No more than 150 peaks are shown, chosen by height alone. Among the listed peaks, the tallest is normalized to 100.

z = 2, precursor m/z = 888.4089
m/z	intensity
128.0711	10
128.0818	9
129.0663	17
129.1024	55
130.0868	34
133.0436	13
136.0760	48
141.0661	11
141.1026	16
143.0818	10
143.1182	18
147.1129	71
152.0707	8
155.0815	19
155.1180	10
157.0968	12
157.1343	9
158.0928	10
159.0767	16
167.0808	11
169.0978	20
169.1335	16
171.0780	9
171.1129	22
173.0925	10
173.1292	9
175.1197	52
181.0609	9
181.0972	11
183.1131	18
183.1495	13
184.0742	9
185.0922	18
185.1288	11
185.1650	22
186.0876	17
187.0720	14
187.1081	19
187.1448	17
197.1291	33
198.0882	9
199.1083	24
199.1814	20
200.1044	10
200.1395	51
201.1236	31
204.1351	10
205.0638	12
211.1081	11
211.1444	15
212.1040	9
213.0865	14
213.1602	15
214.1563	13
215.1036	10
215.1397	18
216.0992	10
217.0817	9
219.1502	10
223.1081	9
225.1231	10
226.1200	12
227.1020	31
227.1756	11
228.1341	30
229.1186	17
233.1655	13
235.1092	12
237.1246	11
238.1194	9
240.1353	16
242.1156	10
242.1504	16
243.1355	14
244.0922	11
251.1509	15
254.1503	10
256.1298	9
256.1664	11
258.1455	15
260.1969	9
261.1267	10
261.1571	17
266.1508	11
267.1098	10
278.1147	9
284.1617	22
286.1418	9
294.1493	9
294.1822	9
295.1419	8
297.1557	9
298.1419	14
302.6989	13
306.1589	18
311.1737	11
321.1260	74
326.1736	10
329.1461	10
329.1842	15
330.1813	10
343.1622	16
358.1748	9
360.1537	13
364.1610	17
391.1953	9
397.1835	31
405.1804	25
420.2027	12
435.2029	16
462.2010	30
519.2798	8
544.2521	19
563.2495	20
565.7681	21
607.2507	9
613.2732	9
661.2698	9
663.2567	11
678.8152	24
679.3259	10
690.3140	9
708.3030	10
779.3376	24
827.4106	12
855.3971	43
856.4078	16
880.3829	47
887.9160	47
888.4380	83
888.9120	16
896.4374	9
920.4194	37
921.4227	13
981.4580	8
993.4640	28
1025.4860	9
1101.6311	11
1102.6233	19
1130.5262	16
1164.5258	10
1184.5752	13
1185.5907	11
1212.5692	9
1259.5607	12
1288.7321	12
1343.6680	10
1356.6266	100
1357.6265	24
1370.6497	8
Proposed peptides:
  [+42.0106]-MFVPEHITATGDEMR, probability 0.99
Molecular formula: C76H118N20O25S2
Calculated mass: 1774.8018 Da
Explained intensity: 20%
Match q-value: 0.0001
Protein's organism: Caenorhabditis elegans
Marked peaks: y1-17 (158.09) | y1 (175.12) | y2 (306.16) | b2 (321.13) | internal VPE (326.17) | internal PEH (364.16) | b3 (420.20) | y3 (435.20) | y10^2 (565.77) | y5 (607.25) | y12^2 (678.82) | y6 (708.30) | y7 (779.34) | y8 (880.38) | b7 (896.44) | y9 (993.46) | y10 (1130.53) | y11 (1259.56) | y12 (1356.63) | y12 13C (1357.63)

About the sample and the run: The study's record names Caenorhabditis elegans and Homo sapiens. enzyme=trypsin. The peptide ions were fragmented by HCD; the mass spectrometer was Q Exactive HF.